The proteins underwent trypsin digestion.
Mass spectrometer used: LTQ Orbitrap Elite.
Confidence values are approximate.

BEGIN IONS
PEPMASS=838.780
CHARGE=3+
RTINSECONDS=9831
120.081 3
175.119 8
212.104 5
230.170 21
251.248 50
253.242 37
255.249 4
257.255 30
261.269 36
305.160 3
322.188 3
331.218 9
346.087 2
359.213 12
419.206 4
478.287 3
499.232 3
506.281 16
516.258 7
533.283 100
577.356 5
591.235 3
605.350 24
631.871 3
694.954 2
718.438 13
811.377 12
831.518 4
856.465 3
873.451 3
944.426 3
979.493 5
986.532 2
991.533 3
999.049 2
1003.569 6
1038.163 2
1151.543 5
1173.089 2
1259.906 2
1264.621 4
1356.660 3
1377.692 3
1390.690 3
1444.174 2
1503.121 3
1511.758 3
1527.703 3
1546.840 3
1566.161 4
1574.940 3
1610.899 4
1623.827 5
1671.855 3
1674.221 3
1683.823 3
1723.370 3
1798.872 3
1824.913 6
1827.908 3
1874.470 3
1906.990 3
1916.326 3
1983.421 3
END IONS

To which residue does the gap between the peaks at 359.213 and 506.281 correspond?
A gap of 147.068 fits phenylalanine (F), residue mass 147.068.

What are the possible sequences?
{"[TMT6plex]-EFVILGDK[TMT6plex]EVDYDPNFR": "near certain"}

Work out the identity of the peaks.
immonium F (120.081) | y(1) (175.119) | PN internal (212.104) | tag ion (230.170) | y(2)-NH3 (305.160) | y(2) (322.188) | a(1) (331.218) | b(1) (359.213) | y(3)-NH3 (419.206) | a(2) (478.287) | b(2) (506.281) | y(4)-NH3 (516.258) | y(4) (533.283) | a(3) (577.356) | b(3) (605.350) | b(4) (718.438) | y(6) (811.377) | b(5) (831.518) | b(13)^2+ (991.533) | b(7) (1003.569) | y(10) (1511.758) | y(12) (1683.823)

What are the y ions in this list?
y1, y2, y4, y6, y10 and y12.